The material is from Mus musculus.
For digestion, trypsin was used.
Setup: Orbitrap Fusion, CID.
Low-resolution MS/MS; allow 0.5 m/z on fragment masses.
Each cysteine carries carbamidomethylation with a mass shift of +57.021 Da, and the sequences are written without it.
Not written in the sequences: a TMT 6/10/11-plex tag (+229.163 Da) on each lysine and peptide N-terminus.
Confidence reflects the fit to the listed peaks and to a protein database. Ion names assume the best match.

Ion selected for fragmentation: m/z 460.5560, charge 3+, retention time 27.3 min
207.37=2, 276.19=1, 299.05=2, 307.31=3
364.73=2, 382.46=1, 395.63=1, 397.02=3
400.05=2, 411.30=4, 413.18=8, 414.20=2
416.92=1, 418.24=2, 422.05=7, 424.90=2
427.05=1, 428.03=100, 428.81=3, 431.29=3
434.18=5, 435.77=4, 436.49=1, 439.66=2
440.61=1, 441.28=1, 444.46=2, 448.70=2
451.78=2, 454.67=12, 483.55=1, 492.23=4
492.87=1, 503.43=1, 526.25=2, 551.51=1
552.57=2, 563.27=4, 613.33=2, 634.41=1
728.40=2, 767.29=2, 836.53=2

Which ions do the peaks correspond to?
y3 +HTR 413.18; y5 +SI 613.33; y5 2+ 307.31; y9 2+ 492.23; b1 +S[Phospho] 397.02; b5 767.29; b3-H2O 563.27; precursor-H3PO4 3+ 428.03; precursor-H2O 3+ 454.67; y3 13C 414.20

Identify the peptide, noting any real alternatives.
S[Phospho]PSADSIHTR
Reliability: firm, 98%

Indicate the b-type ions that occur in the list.
b1 and b5.

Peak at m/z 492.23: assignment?
What appears at m/z 492.23 is y9 2+, namely the last 9 residues (PSADSIHTR), charge 2+.

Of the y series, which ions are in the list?
y3, y5 and y9.

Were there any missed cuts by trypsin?
No.